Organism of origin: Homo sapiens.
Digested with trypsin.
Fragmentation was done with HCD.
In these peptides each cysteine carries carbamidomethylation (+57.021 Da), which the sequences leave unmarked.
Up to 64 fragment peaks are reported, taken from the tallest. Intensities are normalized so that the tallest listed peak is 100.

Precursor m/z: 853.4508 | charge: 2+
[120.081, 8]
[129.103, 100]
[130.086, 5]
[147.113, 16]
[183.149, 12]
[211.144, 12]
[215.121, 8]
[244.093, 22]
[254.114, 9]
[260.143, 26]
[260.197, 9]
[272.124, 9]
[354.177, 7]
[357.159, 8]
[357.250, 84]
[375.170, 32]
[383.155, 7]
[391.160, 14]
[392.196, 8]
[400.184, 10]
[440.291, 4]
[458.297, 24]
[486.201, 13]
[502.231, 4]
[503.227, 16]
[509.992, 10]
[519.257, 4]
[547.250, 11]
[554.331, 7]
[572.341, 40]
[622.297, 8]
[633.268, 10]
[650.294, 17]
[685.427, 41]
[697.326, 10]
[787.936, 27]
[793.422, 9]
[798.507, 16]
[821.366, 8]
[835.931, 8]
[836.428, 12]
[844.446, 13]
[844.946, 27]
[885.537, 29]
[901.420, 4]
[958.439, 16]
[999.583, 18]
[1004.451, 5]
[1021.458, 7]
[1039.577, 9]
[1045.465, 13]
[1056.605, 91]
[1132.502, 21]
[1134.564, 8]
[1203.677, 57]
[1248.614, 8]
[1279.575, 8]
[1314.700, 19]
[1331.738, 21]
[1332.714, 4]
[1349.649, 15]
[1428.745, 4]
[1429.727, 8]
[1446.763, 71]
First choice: MKDQFGNSIINTPLK (confidence 99%)
Error: +0.1 ppm; Matched intensity: 83%; Bonds covered: 14 of 14; Species: Homo sapiens; Observed mass: 1704.887 Da; Order not fixed by the main ion series: none
Peak identities: y1 +K at 147.113; y2 +L at 260.197; y3 +P at 357.250; y4 +T at 458.297; y5 +N at 572.341; y6 +I at 685.427; y7 +I at 798.507; y8 +S at 885.537; y9 +N at 999.583; y10 +G at 1056.605; y11 +F at 1203.677; y12 +Q at 1331.738; y13 +D at 1446.763; y14++ +K at 787.936; b2 +MK at 260.143; b3 +D at 375.170; b4 +Q at 503.227; b5 +F at 650.294; b7 +GN at 821.366; b10 +SII at 1134.564; b11 +N at 1248.614; b12 +T at 1349.649; y1-H2O at 129.103; y1-NH3 at 130.086; y4-H2O at 440.291; y5-H2O at 554.331; y10-NH3 at 1039.577; y12-NH3 at 1314.700; y13-H2O at 1428.745; y13-NH3 at 1429.727; b3-H2O at 357.159; b4-NH3 at 486.201; b5-NH3 at 633.268; b9-NH3 at 1004.451; b9-H2O++ at 502.231; precursor-H2O++ at 844.446; precursor-NH3++ at 844.946; internal PL-CO at 183.149; internal PL at 211.144; internal DQ at 244.093; internal DQF at 391.160; internal KDQF at 519.257; Imm-F at 120.081